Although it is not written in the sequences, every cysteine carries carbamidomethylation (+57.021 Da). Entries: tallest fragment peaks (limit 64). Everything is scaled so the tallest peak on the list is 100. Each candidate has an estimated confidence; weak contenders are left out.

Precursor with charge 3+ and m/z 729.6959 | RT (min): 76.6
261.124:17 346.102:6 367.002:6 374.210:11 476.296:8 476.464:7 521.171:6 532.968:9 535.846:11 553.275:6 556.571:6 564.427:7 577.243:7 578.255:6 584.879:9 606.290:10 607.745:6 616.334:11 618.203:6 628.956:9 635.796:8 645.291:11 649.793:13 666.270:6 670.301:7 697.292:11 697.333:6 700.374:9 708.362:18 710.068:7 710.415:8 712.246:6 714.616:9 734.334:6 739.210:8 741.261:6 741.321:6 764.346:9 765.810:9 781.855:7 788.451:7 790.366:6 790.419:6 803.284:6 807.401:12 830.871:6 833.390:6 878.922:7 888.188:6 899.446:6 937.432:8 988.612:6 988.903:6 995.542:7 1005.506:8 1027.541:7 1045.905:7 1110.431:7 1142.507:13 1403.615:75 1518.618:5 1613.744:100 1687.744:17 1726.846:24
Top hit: SIIM[+15.9949]LPIGGFDDGLHSQNEK
Assignment confidence: fairly high, 90%
Formula: C95H151N25O32S
Calculated mass: 2186.0678 Da
Intensity explained: 38%
Bonds covered: 7 of 19
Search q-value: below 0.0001
Precursor neutral mass: 2186.066 Da
Order not shown by the fragments: S1-I3, P6-I7, D11-Q17, N18-K20
Interpreted peaks: y10 at 1142.507, y11++ at 645.291, y13 at 1403.615, y15 at 1613.744, y16 at 1726.846, y17++ at 937.432, b17++ at 899.446, prec-CH4SO+++ at 708.362, int(IIM[+15.9949]) at 374.210

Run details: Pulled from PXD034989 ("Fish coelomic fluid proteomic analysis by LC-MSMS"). Cleaved with trypsin. MS used: timsTOF Pro.